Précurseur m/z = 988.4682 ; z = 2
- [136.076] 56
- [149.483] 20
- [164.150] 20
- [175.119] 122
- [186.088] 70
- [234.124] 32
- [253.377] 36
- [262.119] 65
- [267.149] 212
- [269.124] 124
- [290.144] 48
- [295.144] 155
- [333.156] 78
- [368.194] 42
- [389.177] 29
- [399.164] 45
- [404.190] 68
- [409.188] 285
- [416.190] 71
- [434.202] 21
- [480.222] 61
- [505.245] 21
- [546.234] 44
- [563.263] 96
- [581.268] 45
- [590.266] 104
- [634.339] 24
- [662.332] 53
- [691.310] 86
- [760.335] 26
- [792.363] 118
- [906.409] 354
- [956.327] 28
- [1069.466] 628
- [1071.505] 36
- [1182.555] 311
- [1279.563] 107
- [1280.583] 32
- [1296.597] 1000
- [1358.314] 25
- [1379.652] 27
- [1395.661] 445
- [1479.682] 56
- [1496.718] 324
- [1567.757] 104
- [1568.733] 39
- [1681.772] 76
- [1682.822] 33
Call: FFNATVNLYNTTWNDR
Confidence: very strong, 99%
Modified residues: none
Elemental formula: C90H126N24O27
Theoretical neutral mass: 1974.9224 Da
Error: -0.3 ppm
Intensity explained: 88%
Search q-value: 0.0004
Measured neutral mass: 1974.922 Da
Residues the ladder does not order: none
Peak annotations: 136.076 immonium Y, 175.119 y1, 186.088 internal-NA, 234.124 internal-FN-CO, 262.119 internal-FN, 267.149 a2, 290.144 y2, 295.144 b2, 333.156 internal-FNA, 404.190 y3, 409.188 b3, 434.202 internal-FNAT, 480.222 b4, 563.263 b5-H2O, 581.268 b5, 590.266 y4, 662.332 b6-H2O, 691.310 y5, 792.363 y6, 906.409 y7, 1069.466 y8, 1182.555 y9, 1279.563 y10-NH3, 1296.597 y10, 1395.661 y11, 1479.682 y12-NH3, 1496.718 y12, 1567.757 y13, 1681.772 y14

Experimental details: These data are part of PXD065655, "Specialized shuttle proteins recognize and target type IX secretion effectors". In terms of species, the sample is from Flavobacterium johnsoniae. Recorded for this sample: strain: CJ1827 (streptomycin-resistant derivative of ATCC 17061); material: cell lysate; medium: Casitone Yeast Extract (CYE); extract: anti-GFP co-immunoprecipitation after DSSO cross-linking. Protein digestion was performed with trypsin. The peptides were measured on Q Exactive Plus. Note that fragments of known charge are reported as if singly charged.